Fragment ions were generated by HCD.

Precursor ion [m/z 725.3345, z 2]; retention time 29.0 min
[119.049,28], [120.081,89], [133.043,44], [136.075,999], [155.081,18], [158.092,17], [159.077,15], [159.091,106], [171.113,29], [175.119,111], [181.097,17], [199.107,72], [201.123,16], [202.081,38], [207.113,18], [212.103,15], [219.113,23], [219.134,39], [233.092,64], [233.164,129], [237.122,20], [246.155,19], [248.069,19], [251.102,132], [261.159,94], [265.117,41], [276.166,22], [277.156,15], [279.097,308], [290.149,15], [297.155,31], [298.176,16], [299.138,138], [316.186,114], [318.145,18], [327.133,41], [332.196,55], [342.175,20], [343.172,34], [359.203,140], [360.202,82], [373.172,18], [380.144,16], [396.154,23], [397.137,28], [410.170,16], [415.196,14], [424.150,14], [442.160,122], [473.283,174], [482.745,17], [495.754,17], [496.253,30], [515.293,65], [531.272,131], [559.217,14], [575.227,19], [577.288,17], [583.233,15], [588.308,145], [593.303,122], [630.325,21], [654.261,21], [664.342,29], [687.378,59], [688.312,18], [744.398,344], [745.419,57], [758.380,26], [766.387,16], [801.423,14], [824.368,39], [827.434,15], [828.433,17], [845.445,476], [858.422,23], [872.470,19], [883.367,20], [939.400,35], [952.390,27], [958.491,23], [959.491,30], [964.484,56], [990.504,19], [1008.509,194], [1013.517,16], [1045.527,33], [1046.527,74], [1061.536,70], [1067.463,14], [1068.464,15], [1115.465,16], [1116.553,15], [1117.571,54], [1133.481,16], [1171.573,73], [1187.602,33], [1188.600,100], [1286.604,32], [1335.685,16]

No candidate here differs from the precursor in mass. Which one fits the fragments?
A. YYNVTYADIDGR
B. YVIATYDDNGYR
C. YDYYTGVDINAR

C
Matched b and y ions per candidate: 3 for A, 2 for B and 13 for C.

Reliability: 0.99
Labelled peaks: Y immonium (136.075), y1-NH3 (158.092), internal TG (159.077), y1 (175.119), internal YT-CO (237.122), y2 (246.155), a2 (251.102), internal YT (265.117), b2 (279.097), internal YY-CO (299.138), internal YY (327.133), y3-NH3 (343.172), y3 (360.202), internal TGVD (373.172), b3-H2O (424.150), b3 (442.160), y4 (473.283), y9-H2O++ (495.754), y10-H2O++ (577.288), y5 (588.308), y6 (687.378), y7 (744.398), y8-H2O (827.434), y8 (845.445), y9-H2O (990.504), y9 (1008.509), y10 (1171.573), y11 (1286.604)